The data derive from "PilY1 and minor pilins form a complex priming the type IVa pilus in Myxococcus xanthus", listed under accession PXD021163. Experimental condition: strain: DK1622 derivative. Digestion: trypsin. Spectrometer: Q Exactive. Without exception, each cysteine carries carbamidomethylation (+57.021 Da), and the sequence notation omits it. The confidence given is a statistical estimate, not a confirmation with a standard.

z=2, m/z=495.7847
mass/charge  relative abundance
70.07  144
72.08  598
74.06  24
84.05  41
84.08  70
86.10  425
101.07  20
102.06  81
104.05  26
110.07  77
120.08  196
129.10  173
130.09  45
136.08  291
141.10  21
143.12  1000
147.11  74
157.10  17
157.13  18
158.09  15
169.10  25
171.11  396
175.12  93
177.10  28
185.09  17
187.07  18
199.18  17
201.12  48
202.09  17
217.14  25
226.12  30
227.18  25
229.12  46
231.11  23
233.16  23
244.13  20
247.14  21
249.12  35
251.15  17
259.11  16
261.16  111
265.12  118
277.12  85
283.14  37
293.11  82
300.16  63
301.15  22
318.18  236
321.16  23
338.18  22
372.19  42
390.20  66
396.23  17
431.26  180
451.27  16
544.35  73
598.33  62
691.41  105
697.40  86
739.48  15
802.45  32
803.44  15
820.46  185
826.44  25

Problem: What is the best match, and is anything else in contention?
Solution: AVEFLLGNK, probability 99%

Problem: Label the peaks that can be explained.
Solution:
mz,ion
147.11,y1
261.16,y2
318.18,y3
431.26,y4
544.35,y5
691.41,y6
820.46,y7
171.11,b2
300.16,b3
129.10,y1-H2O
130.09,y1-NH3
244.13,y2-NH3
301.15,y3-NH3
802.45,y7-H2O
143.12,a2
199.18,int(LL-CO)
201.12,int(VE-CO)
227.18,int(LL)
229.12,int(VE)
249.12,int(EF-CO)
259.11,int(EF-H2O)
277.12,int(EF)
372.19,int(EFL-H2O)
390.20,int(EFL)
72.08,imm V
84.05,imm E-H2O
84.08,imm K-NH3
86.10,imm L/I
102.06,imm E
120.08,imm F

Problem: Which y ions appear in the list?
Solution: y1, y2, y3, y4, y5, y6 and y7.

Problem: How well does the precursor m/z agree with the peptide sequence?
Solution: By calculation the m/z is 495.7846, which means an error of +0.3 ppm.